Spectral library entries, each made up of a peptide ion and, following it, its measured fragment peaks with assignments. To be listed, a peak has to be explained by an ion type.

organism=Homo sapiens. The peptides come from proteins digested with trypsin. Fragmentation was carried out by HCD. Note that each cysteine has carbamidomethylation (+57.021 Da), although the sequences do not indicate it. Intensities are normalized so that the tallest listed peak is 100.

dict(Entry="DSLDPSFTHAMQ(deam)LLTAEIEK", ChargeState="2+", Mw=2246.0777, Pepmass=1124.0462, MZ=np.array([908.960, 1247.655, 1384.716, 690.367, 389.238, 1115.539, 1176.618, 1485.776, 276.155, 589.317, 431.177, 258.144, 966.471, 518.282, 1115.050, 803.448, 147.113, 1000.437, 1859.849, 1816.912, 1445.638, 1444.647, 298.141, 1071.481, 1331.547, 1558.712, 916.539, 821.379, 641.307, 1557.720, 863.373, 1045.584, 899.947, 1858.847, 203.066, 129.102, 1066.531, 762.335, 692.858, 820.882, 816.915, 120.081, 744.321, 1632.816]), I=np.array([100, 19, 17, 15, 15, 14, 14, 12, 11, 11, 10, 9, 9, 9, 9, 8, 8, 8, 8, 8, 8, 8, 8, 7, 7, 7, 7, 7, 7, 7, 6, 6, 6, 6, 6, 6, 5, 5, 5, 4, 4, 4, 4, 4]), annotation=["y_16 2+", "y_11", "y_12", "y_6", "y_3", "precursor-NH3 2+", "y_10", "y_13", "y_2", "y_5", "b_4", "y_2-H2O", "y_17 2+", "y_4", "precursor-H2O 2+", "y_7", "y_1", "b_9", "b_17 isotope", "y_16", "b_13 isotope", "b_13", "b_3-H2O", "b_10", "b_12", "b_14 isotope", "y_8", "b_15-NH3 2+", "int. PSFTHA", "b_14", "b_8", "y_9", "y_16-H2O 2+", "b_17", "b_2", "y_1-H2O", "y_19 2+", "b_7", "y_12 2+", "b_15-H2O 2+", "y_14 2+", "imm. F", "b_7-H2O", "y_14"])
Confidence: 99%

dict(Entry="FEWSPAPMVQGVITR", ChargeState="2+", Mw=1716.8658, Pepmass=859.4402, MZ=np.array([1168.648, 1000.559, 159.091, 500.783, 277.118, 1255.681, 249.123, 120.081, 550.228, 673.398, 274.119, 1071.597, 463.197, 772.465, 545.339, 584.826, 169.097, 246.124, 389.249, 141.102, 229.099, 175.119, 256.129, 628.342, 1441.752, 903.504, 532.217, 328.167, 536.302, 201.106, 276.165, 718.318, 185.093, 397.191, 456.229]), I=np.array([100, 71, 54, 36, 35, 26, 20, 20, 18, 15, 14, 12, 11, 10, 10, 9, 7, 6, 6, 6, 5, 5, 5, 5, 5, 4, 4, 4, 3, 3, 3, 3, 3, 3, 2]), annotation=["y_11", "y_9", "imm. W", "y_9 2+", "b_2", "y_12", "a_2", "imm. F", "b_4", "y_6", "int. WS", "y_10", "b_3", "y_7", "y_5", "y_11 2+", "int. PA", "int. WS-CO", "y_3", "int. PA-CO", "int. PM", "y_1", "int. SPA", "y_12 2+", "y_13", "y_8", "b_4-H2O", "int. PMV", "y_10 2+", "int. PM-CO", "y_2", "b_6", "int. SP", "int. PAPM", "int. PMVQ"])
Confidence: 99%

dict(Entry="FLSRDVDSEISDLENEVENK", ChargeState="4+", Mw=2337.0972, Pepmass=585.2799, MZ=np.array([1049.489, 120.081, 102.055, 732.352, 833.414, 233.164, 129.102, 489.265, 372.187, 201.123, 920.449, 1364.633, 244.092, 861.396, 902.429, 217.081, 390.198, 147.112, 244.128, 1021.497, 618.308, 1031.479, 183.113, 243.133, 229.118, 215.138, 844.366, 343.161, 216.098, 525.246, 199.071, 445.194, 130.086, 226.082]), I=np.array([100, 78, 61, 36, 36, 34, 34, 29, 28, 23, 22, 20, 19, 19, 18, 17, 16, 10, 9, 9, 8, 8, 8, 7, 7, 7, 6, 6, 6, 6, 6, 5, 5, 5]), annotation=["b_9", "imm. F", "imm. E", "y_6", "b_7", "a_2", "y_1-H2O", "y_4", "y_3-H2O", "int. LS", "b_8", "b_12", "int. EN", "y_7", "b_8-H2O", "int. SE", "y_3", "y_1", "y_2-NH3", "a_9", "y_5", "b_9-H2O", "int. LS-H2O", "int. EI", "int. DL", "int. EI-CO", "y_7-NH3", "int. NEV", "int. EN-CO", "b_9 2+", "int. SE-H2O", "int. DSEI", "y_1-NH3", "int. EN-H2O"])
Confidence: 99%